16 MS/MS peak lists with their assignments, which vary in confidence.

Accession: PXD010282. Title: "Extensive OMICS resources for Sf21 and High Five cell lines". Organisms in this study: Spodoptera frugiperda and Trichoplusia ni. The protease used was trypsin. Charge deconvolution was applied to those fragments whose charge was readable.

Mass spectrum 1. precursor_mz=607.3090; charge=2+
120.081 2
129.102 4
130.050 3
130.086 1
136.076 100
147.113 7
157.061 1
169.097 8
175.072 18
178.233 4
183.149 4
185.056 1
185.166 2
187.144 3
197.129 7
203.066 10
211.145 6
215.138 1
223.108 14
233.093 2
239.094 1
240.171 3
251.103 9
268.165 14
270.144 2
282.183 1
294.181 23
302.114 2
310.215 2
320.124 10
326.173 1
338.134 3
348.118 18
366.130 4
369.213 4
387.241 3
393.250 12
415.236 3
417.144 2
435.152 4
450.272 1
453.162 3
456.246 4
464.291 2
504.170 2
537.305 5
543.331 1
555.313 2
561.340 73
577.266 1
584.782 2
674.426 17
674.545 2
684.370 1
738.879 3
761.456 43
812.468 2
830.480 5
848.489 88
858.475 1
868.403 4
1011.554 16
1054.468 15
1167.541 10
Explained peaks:
147.11 → y1
294.18 → y2
393.25 → y3
464.29 → y4
561.34 → y5
674.43 → y6
761.46 → y7
848.49 → y8
1011.55 → y9
203.07 → b2
366.13 → b3
453.16 → b4
129.10 → y1-H2O
130.09 → y1-NH3
830.48 → y8-H2O
185.06 → b2-H2O
348.12 → b3-H2O
435.15 → b4-H2O
175.07 → a2
338.13 → a3
169.10 → internal PA
183.15 → internal LP-CO
211.15 → internal LP
223.11 → internal SY-CO
233.09 → internal SY-H2O
251.10 → internal SY
268.17 → internal PAV
282.18 → internal LPA
369.21 → internal SLPA
415.24 → internal PAVF
120.08 → Imm-F
136.08 → Imm-Y
Suggested sequence: DSYSSLPAVFK (very strong, 99%)
Theoretical neutral mass: 1212.6027 Da
Measured neutral mass: 1212.603 Da

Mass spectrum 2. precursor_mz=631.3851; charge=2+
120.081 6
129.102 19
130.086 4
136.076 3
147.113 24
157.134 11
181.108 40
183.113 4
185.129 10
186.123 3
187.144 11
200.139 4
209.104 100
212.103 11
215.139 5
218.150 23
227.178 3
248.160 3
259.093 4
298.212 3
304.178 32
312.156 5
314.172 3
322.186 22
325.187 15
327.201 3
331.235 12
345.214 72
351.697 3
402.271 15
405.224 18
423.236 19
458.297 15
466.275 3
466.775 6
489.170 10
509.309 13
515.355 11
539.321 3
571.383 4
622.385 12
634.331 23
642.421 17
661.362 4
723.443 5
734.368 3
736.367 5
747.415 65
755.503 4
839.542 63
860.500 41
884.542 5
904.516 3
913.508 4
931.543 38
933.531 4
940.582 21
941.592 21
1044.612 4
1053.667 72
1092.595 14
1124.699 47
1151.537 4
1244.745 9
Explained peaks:
147.11 → y1
218.15 → y2
331.24 → y3
402.27 → y4
515.36 → y5
839.54 → y8
940.58 → y9
1053.67 → y10
1124.70 → y11
209.10 → b2
322.19 → b3
423.24 → b4
634.33 → b6
747.42 → b7
860.50 → b8
931.54 → b9
466.28 → b9^2
1044.61 → b10
129.10 → y1-H2O
130.09 → y1-NH3
200.14 → y2-H2O
304.18 → b3-H2O
405.22 → b4-H2O
181.11 → a2
622.39 → precursor-H2O^2
157.13 → internal AL-CO
185.13 → internal AL
187.14 → internal LT-CO
212.10 → internal PN
215.14 → internal LT
298.21 → internal ILA
325.19 → internal PNI
509.31 → internal PNILA
941.59 → y9 M+1
Suggested sequence: HALTPNILALAK (very strong, 99%)
Theoretical neutral mass: 1260.7554 Da
Measured neutral mass: 1260.756 Da

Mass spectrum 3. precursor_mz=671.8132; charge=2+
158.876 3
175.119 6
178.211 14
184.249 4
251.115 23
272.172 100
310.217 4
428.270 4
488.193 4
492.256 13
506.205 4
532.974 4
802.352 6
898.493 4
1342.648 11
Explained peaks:
175.12 → y1
272.17 → y2
251.12 → b2
492.26 → b4
802.35 → b6
Suggested sequence: (ac)-AHLQYM(ox)PGDPR (very strong, 99%)
Theoretical neutral mass: 1341.6136 Da
Measured neutral mass: 1341.612 Da

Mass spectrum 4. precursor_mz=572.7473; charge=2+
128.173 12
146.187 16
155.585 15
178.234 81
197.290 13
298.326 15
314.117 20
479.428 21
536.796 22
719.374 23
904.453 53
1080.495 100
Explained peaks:
314.12 → b3
Suggested sequence: (pyro)-QAMATHM(ox)AER (weak, 55%)
Measured neutral mass: 1143.480 Da

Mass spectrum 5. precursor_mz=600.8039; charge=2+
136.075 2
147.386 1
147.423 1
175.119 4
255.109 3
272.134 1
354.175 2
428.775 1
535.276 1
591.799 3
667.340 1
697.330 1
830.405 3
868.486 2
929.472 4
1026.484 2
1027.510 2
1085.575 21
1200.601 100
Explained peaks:
175.12 → y1
667.34 → y5
830.41 → y6
929.47 → y7
1085.58 → y8
272.13 → b2
697.33 → b5
1026.48 → b8
255.11 → b2-NH3
354.18 → b3-NH3
591.80 → precursor-H2O^2
1200.60 → precursor
136.08 → Imm-Y
Suggested sequence: DRVYYISER (very strong, 99%)
Theoretical neutral mass: 1199.5935 Da
Measured neutral mass: 1199.593 Da

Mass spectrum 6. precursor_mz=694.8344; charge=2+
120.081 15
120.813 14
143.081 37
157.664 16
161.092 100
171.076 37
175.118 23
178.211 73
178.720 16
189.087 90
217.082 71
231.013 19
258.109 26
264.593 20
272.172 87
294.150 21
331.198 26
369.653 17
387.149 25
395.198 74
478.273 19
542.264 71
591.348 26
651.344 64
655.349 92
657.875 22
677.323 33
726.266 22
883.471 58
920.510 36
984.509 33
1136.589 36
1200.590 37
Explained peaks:
294.15 → y2
395.20 → y3
542.26 → y4
655.35 → y5
883.47 → y7
984.51 → y8
1200.59 → y10
189.09 → b2
331.20 → y3-CH4SO
591.35 → y5-CH4SO
920.51 → y8-CH4SO
1136.59 → y10-CH4SO
171.08 → b2-H2O
258.11 → b3-H2O
387.15 → b4-H2O
161.09 → a2
217.08 → internal SE
120.08 → Imm-F
Suggested sequence: STSETDILFTM(ox)K (very strong, 99%)
Theoretical neutral mass: 1387.6541 Da
Measured neutral mass: 1387.654 Da

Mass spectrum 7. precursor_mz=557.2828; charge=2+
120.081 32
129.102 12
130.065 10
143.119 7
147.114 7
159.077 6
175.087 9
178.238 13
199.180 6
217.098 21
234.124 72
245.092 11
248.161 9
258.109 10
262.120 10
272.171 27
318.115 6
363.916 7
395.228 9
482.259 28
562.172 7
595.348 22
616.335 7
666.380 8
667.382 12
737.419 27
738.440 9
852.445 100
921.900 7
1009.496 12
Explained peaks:
147.11 → y1
248.16 → y2
395.23 → y3
482.26 → y4
595.35 → y5
666.38 → y6
737.42 → y7
852.45 → y8
262.12 → b2
129.10 → y1-H2O
245.09 → b2-NH3
234.12 → a2
258.11 → internal DAA
120.08 → Imm-F
Suggested sequence: NFDAALSFTK (very strong, 99%)
Theoretical neutral mass: 1112.5502 Da
Measured neutral mass: 1112.551 Da

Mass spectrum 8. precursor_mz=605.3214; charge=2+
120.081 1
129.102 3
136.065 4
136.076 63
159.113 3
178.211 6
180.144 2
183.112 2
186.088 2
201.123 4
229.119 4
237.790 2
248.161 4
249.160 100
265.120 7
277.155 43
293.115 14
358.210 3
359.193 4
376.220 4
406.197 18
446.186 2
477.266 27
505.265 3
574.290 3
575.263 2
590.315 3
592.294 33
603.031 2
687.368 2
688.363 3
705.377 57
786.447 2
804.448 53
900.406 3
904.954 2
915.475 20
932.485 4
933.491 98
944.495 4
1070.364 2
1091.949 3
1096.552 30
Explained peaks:
248.16 → y2
376.22 → y3
477.27 → y4
592.29 → y5
705.38 → y6
804.45 → y7
933.49 → y8
1096.55 → y9
277.16 → b2
406.20 → b3
505.27 → b4
129.10 → y1-H2O
358.21 → y3-H2O
359.19 → y3-NH3
575.26 → y5-NH3
687.37 → y6-H2O
915.48 → y8-H2O
249.16 → a2
201.12 → internal EV-CO
229.12 → internal EV
265.12 → internal YE-CO
293.12 → internal YE
446.19 → internal DTQT
136.08 → Imm-Y
Suggested sequence: LYEVIDTQTK (very strong, 99%)
Theoretical neutral mass: 1208.6289 Da
Measured neutral mass: 1208.628 Da

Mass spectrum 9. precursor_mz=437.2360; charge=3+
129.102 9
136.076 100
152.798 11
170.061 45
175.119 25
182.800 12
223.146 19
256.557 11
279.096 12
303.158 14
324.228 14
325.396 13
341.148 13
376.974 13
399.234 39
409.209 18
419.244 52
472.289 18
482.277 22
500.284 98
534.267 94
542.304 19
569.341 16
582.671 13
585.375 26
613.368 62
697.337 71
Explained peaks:
175.12 → y1
419.24 → y3
534.27 → y4
697.34 → y5
399.23 → b3
500.28 → b4
613.37 → b5
482.28 → b4-H2O
472.29 → a4
585.38 → a5
279.10 → internal YD
136.08 → Imm-Y
Suggested sequence: RLETLYDMLR (very strong, 99%)
Theoretical neutral mass: 1308.6860 Da
Measured neutral mass: 1308.686 Da

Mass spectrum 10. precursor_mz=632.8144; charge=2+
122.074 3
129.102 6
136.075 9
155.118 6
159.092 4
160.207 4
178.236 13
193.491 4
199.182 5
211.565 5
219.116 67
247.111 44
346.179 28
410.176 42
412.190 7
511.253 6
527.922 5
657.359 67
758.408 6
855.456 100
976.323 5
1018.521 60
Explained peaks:
657.36 → y6
758.41 → y7
855.46 → y8
1018.52 → y9
247.11 → b2
410.18 → b3
129.10 → y1-H2O
346.18 → b3-CH4SO
219.12 → a2
511.25 → internal PANEV
136.08 → Imm-Y
Suggested sequence: M(ox)VYPTPANEVK (strong, 90%)
Theoretical neutral mass: 1263.6169 Da
Measured neutral mass: 1263.614 Da

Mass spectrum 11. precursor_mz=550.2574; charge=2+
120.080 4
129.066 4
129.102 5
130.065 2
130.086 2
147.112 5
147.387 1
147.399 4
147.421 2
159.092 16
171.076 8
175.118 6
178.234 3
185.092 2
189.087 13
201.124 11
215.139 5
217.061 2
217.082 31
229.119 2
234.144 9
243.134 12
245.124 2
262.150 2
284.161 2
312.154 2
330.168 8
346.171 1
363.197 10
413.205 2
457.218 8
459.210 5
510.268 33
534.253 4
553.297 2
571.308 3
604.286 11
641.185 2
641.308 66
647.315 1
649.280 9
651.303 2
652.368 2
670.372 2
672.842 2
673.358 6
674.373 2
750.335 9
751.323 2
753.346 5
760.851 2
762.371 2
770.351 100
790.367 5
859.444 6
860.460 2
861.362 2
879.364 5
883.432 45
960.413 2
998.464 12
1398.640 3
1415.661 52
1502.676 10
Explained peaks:
175.12 → y1
262.15 → y2
363.20 → y3
510.27 → y4
641.31 → y5
770.35 → y6
883.43 → y7
998.46 → y8
217.08 → b2
330.17 → b3
459.21 → b4
245.12 → y2-NH3
346.17 → y3-NH3
312.15 → b3-H2O
189.09 → a2
201.12 → internal DI-CO
215.14 → internal IE-CO
229.12 → internal DI
243.13 → internal IE
120.08 → Imm-F
Suggested sequence: TDIEMFTSR (very strong, 99%)
Theoretical neutral mass: 1098.5016 Da
Measured neutral mass: 1098.500 Da

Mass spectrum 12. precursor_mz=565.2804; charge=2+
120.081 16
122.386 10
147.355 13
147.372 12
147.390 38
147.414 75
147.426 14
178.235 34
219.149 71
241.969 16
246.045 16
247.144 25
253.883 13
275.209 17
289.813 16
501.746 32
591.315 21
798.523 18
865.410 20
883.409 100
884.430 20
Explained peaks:
275.21 → y2
591.32 → y5
883.41 → y7
247.14 → b2
865.41 → y7-H2O
219.15 → a2
120.08 → Imm-F
Suggested sequence: FVEYSNDKK (strong, 90%)
Theoretical neutral mass: 1128.5451 Da
Measured neutral mass: 1128.546 Da

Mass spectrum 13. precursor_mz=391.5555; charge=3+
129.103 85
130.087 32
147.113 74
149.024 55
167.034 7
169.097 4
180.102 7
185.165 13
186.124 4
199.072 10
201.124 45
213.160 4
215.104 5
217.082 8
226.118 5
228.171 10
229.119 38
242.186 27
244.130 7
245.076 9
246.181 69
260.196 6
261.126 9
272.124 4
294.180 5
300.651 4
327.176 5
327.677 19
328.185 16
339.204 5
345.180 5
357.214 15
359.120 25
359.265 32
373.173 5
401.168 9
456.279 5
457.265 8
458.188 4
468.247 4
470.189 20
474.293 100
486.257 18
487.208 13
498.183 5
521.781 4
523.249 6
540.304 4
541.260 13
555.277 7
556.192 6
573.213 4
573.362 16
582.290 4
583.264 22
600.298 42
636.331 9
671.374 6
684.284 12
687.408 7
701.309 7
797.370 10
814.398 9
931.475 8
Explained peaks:
147.11 → y1
260.20 → y2
687.41 → y6
229.12 → b2
357.21 → b3
486.26 → b4
129.10 → y1-H2O
130.09 → y1-NH3
242.19 → y2-H2O
339.20 → b3-H2O
468.25 → b4-H2O
327.18 → b6-NH3^2
201.12 → a2
Suggested sequence: DIKEAINEIK (very strong, 99%)
Theoretical neutral mass: 1171.6449 Da
Measured neutral mass: 1171.645 Da

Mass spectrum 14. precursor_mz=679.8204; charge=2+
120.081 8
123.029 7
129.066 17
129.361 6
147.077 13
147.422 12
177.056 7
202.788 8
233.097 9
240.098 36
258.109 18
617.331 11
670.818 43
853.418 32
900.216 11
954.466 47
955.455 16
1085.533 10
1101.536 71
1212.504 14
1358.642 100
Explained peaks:
853.42 → y7
954.47 → y8
1101.54 → y9
258.11 → b2
240.10 → b2-H2O
670.82 → precursor-H2O^2
1358.64 → precursor
120.08 → Imm-F
Suggested sequence: EQFTGYRDTNK (strong, 90%)
Theoretical neutral mass: 1357.6262 Da
Measured neutral mass: 1357.626 Da

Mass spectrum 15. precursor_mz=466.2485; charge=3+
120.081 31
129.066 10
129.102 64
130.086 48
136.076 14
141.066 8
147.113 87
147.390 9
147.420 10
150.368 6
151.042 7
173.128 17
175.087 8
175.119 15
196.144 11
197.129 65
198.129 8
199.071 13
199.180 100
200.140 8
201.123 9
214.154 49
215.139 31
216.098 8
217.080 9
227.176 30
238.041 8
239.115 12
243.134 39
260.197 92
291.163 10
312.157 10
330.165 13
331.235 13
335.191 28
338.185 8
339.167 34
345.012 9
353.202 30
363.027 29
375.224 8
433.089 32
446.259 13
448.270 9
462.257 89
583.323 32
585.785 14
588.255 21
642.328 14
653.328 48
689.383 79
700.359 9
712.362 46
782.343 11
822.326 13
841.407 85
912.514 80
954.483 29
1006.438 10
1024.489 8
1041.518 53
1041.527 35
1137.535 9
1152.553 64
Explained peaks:
147.11 → y1
260.20 → y2
331.24 → y3
446.26 → y4
583.32 → y5
712.36 → y6
841.41 → y7
954.48 → y8
1041.52 → y9
585.79 → y10^2
642.33 → y11^2
227.18 → b2
1137.54 → b10
129.10 → y1-H2O
130.09 → y1-NH3
1024.49 → y9-NH3
1152.55 → y10-H2O
199.18 → a2
173.13 → internal SL-CO
199.07 → internal ES-H2O
201.12 → internal SL
215.14 → internal LE-CO
217.08 → internal ES
243.13 → internal LE
312.16 → internal LES-H2O
330.17 → internal LES
Suggested sequence: ILESLEEHDAIK (very strong, 99%)
Theoretical neutral mass: 1395.7246 Da
Measured neutral mass: 1395.724 Da

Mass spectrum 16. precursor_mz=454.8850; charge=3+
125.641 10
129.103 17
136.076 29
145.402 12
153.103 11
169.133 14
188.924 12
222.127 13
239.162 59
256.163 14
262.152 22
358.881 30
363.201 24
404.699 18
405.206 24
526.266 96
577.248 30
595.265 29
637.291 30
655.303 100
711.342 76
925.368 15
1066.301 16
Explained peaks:
262.15 → y2
363.20 → y3
526.27 → y4
655.30 → y5
595.27 → b6
637.29 → y5-H2O
577.25 → b6-H2O
136.08 → Imm-Y
Suggested sequence: NAHNGTIEYTSR (strong, 90%)
Theoretical neutral mass: 1361.6324 Da
Measured neutral mass: 1361.633 Da